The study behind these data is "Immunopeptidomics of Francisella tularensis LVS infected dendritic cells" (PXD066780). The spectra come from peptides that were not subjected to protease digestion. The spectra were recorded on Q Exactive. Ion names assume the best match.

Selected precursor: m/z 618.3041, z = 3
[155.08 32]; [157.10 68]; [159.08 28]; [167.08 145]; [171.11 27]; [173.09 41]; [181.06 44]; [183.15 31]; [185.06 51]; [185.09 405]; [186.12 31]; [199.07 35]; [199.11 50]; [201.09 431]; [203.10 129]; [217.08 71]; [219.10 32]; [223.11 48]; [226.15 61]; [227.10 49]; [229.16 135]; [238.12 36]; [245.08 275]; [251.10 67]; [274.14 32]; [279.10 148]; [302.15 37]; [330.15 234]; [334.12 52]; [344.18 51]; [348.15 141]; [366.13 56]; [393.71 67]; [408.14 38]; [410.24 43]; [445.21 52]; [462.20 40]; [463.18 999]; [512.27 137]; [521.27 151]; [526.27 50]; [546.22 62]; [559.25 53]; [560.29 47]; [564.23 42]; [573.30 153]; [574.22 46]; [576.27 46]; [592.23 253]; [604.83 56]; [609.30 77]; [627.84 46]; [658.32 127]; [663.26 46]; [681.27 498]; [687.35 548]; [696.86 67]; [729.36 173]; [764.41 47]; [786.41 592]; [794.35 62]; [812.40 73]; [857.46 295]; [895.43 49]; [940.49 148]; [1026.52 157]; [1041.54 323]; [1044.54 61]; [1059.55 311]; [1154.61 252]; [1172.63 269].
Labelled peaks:
  219.10 y2
  334.12 y3
  681.27 y6
  794.35 y7
  226.15 b2
  410.24 b4
  573.30 b5
  687.35 b6
  344.18 b6++
  786.41 b7
  393.71 b7++
  857.46 b8
  1059.55 b10
  1172.63 b11
  201.09 y2-H2O
  663.26 y6-H2O
  940.49 b9-H2O
  1041.54 b10-H2O
  521.27 b10-H2O++
  1154.61 b11-H2O
  155.08 internal AT-H2O
  157.10 internal PS-CO
  167.08 internal PS-H2O
  171.11 internal VA
  173.09 internal AT
  185.09 internal PS
  203.10 internal TT
  217.08 internal DE-CO
  223.11 internal SY-CO
  245.08 internal DE
  251.10 internal SY
  274.14 internal ATT
  279.10 internal YD
  330.15 internal PSY-H2O
  348.15 internal PSY
  366.13 internal SYD
  408.14 internal YDE
  445.21 internal PPSY
  462.20 internal PSYN
  463.18 internal PSYD
  559.25 internal PPSYN
  592.23 internal PSYDE
  658.32 internal PPSYNV
Interpretation: KPPSYNVATTLPSYDEA
Posterior probability: 0.99
PTMs: none | Formula: C83H125N19O29 | Backbone bonds with an ion: 10 of 16 | From protein: NEDD4 family-interacting protein 1 (Ndfip1, Q8R0W6) | Protein's organism: Mus musculus